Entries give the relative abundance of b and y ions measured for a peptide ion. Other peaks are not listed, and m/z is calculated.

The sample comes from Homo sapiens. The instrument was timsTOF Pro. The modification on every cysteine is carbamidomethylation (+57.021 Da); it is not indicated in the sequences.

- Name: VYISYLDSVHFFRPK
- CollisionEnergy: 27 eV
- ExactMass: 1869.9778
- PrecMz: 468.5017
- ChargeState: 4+
m/z | rel_int | label
244.1656 | 87 | y2
376.2231 | 48 | b3
400.2667 | 55 | y3
416.2348 | 100 | y6(2+)
463.2551 | 51 | b4
509.2851 | 66 | y8(2+)
547.3351 | 81 | y4
566.7985 | 83 | y9(2+)
694.4035 | 60 | y5
704.8723 | 20 | y11(2+)
814.4170 | 96 | b13(2+)
831.4624 | 51 | y6

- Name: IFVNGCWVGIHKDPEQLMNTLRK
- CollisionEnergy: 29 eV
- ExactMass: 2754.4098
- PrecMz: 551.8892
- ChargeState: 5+
m/z | rel_int | label
259.1765 | 26 | y4(2+)
261.1598 | 33 | b2
303.2139 | 22 | y2
360.2282 | 13 | b3
381.7182 | 25 | y6(2+)
416.2980 | 11 | y3
474.2711 | 26 | b4
502.2895 | 19 | y8(2+)
517.3456 | 30 | y4
531.2925 | 26 | b5
615.3372 | 35 | y10(2+)
631.3886 | 100 | y5
672.8506 | 27 | y11(2+)
736.8981 | 40 | y12(2+)
762.4291 | 46 | y6
805.4276 | 23 | y13(2+)
861.9696 | 19 | y14(2+)
875.5131 | 18 | y7
877.4025 | 21 | b7
890.4803 | 24 | y15(2+)
940.0145 | 19 | y16(2+)
1003.5717 | 31 | y8
1033.0542 | 23 | y17(2+)
1132.6143 | 4 | y9
1141.5803 | 15 | y19(2+)
1229.6671 | 13 | y10

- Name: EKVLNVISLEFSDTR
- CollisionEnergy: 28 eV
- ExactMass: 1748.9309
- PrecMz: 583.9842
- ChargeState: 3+
m/z | rel_int | label
258.1448 | 23 | b2
276.1666 | 24 | y2
313.1506 | 32 | y5(2+)
342.2080 | 32 | b6(2+)
357.2133 | 29 | b3
391.1936 | 11 | y3
398.7500 | 28 | b7(2+)
434.2140 | 47 | y7(2+)
442.2660 | 22 | b8(2+)
470.2973 | 27 | b4
478.2256 | 100 | y4
498.8080 | 51 | b9(2+)
563.3293 | 34 | b10(2+)
584.3402 | 20 | b5
625.2940 | 41 | y5
636.8635 | 46 | b11(2+)
683.4086 | 45 | b6
754.3366 | 53 | y6
796.4927 | 18 | b7
867.4207 | 23 | y7
883.5247 | 25 | b8
954.4527 | 92 | y8
996.6088 | 14 | b9
1067.5367 | 23 | y9
1125.6514 | 7 | b10
1280.6481 | 3 | y11

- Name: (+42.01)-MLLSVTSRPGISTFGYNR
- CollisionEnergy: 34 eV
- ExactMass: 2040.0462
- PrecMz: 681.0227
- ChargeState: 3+
m/z | rel_int | label
287.1424 | 24 | b2
400.2264 | 47 | b3
487.2585 | 12 | b4
509.2467 | 17 | y4
656.3151 | 40 | y5
677.8467 | 33 | y12(2+)
728.3706 | 80 | y13(2+)
774.4066 | 39 | b7
777.9048 | 30 | y14(2+)
821.4208 | 100 | y15(2+)
844.3948 | 23 | y7
877.9628 | 29 | y16(2+)
1014.5003 | 20 | y9
1111.5531 | 12 | y10

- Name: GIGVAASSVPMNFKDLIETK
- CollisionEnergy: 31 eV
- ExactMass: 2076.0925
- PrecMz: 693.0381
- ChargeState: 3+
m/z | rel_int | label
228.1343 | 38 | b3
327.2027 | 62 | b4
398.2398 | 86 | b5
469.2769 | 42 | b6
490.2871 | 64 | y4
668.3525 | 100 | y11(2+)
718.3981 | 42 | y6
737.8716 | 38 | b15(2+)
761.4027 | 66 | y13(2+)
840.4373 | 33 | y15(2+)
846.4931 | 52 | y7
875.9558 | 94 | y16(2+)
925.4901 | 65 | y17(2+)
954.0008 | 75 | y18(2+)
1335.6978 | 24 | y11

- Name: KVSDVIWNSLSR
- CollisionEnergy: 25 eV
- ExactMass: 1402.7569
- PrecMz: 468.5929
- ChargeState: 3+
m/z | rel_int | label
375.2350 | 55 | y3
381.6983 | 50 | y6(2+)
430.2296 | 62 | b4
462.2671 | 39 | y4
529.2980 | 40 | b5
576.3100 | 100 | y5
642.3821 | 61 | b6
762.3893 | 70 | y6
828.4614 | 29 | b7
942.5043 | 25 | b8
974.5418 | 24 | y8
1029.5364 | 23 | b9

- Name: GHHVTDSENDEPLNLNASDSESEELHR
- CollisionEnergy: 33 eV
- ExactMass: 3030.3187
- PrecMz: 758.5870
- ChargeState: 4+
m/z | rel_int | label
312.1779 | 30 | y2
385.6932 | 63 | y6(2+)
425.2619 | 31 | y3
431.2150 | 27 | b4
489.2072 | 43 | b9(2+)
532.2626 | 48 | b5
546.7207 | 40 | b10(2+)
594.7600 | 35 | y10(2+)
611.2420 | 83 | b11(2+)
630.2786 | 33 | y11(2+)
647.2896 | 66 | b6
687.3000 | 6 | y12(2+)
734.3217 | 17 | b7
743.8420 | 40 | y13(2+)
770.3792 | 21 | y6
800.8635 | 35 | y14(2+)
829.8739 | 34 | b15(2+)
857.4056 | 30 | y15(2+)
863.3642 | 34 | b8
905.9319 | 100 | y16(2+)
977.4072 | 23 | b9
986.4537 | 34 | y8
1084.9882 | 9 | y19(2+)
1092.4341 | 35 | b10
1101.4807 | 30 | y9
1188.5127 | 18 | y10
1221.4767 | 13 | b11

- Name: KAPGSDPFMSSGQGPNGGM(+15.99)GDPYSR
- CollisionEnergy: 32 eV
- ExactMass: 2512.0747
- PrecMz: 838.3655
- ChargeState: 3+
m/z | rel_int | label
522.2671 | 48 | y4
556.2725 | 60 | b6
583.7484 | 100 | y11(2+)
612.2591 | 84 | y12(2+)
645.7928 | 54 | b13(2+)
653.3253 | 40 | b7
674.3035 | 63 | b14(2+)
694.3155 | 22 | y6
704.7991 | 71 | y14(2+)
779.8514 | 88 | b16(2+)
808.3621 | 8 | b17(2+)
836.8729 | 7 | b18(2+)
857.3514 | 34 | y17(2+)
898.3723 | 42 | y8
931.4342 | 39 | b9
955.3938 | 36 | y9
996.4147 | 85 | b21(2+)
1105.4983 | 41 | b11
1166.4895 | 46 | y11
1223.5110 | 51 | y12
1290.5784 | 36 | b13

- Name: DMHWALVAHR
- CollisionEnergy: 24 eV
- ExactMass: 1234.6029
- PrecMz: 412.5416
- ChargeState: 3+
m/z | rel_int | label
285.6101 | 40 | b4(2+)
312.1779 | 52 | y2
383.2150 | 69 | y3
384.1336 | 20 | b3
482.2834 | 100 | y4
495.2750 | 33 | y8(2+)
570.2130 | 32 | b4
595.3674 | 44 | y5
641.2501 | 57 | b5
666.4045 | 55 | y6
754.3341 | 37 | b6
852.4839 | 20 | y7
853.4025 | 26 | b7

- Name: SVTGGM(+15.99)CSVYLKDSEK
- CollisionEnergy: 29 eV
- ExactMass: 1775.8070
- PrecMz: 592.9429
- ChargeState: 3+
m/z | rel_int | label
288.1554 | 70 | b3
345.1768 | 33 | b4
363.1874 | 46 | y3
402.1983 | 54 | b5
478.2144 | 42 | y4
491.2662 | 41 | y8(2+)
606.3093 | 41 | y5
614.7975 | 36 | y10(2+)
688.3152 | 50 | y11(2+)
709.2644 | 38 | b7
716.8260 | 42 | y12(2+)
719.3934 | 41 | y6
745.3367 | 42 | y13(2+)
795.8605 | 100 | y14(2+)
882.4567 | 41 | y7
981.5251 | 46 | y8
1228.5878 | 34 | y10